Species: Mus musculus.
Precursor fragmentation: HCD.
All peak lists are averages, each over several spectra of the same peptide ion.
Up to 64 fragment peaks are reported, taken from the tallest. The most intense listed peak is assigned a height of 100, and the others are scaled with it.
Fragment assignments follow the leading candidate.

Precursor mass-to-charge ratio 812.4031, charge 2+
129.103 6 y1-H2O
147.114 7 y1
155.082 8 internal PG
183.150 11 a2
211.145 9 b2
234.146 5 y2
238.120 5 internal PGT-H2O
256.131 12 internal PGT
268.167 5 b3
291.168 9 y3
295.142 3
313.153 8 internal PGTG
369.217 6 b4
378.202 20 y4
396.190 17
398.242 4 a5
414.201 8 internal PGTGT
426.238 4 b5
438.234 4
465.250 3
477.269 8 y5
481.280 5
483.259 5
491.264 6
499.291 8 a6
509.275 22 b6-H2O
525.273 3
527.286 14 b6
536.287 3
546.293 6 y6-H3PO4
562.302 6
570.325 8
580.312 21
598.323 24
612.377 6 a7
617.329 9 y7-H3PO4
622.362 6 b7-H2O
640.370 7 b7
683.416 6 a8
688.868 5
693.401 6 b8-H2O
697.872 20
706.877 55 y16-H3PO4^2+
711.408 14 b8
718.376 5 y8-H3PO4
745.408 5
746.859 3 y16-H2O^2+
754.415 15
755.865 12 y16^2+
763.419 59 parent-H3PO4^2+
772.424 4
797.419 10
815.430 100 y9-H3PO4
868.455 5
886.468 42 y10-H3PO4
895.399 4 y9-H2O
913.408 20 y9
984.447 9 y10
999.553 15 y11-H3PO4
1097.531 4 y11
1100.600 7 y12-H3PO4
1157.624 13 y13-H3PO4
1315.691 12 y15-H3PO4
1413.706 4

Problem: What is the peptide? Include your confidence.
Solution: IPGTGTLAPTAS[+79.9663]VSGSK
Estimated probability: 98%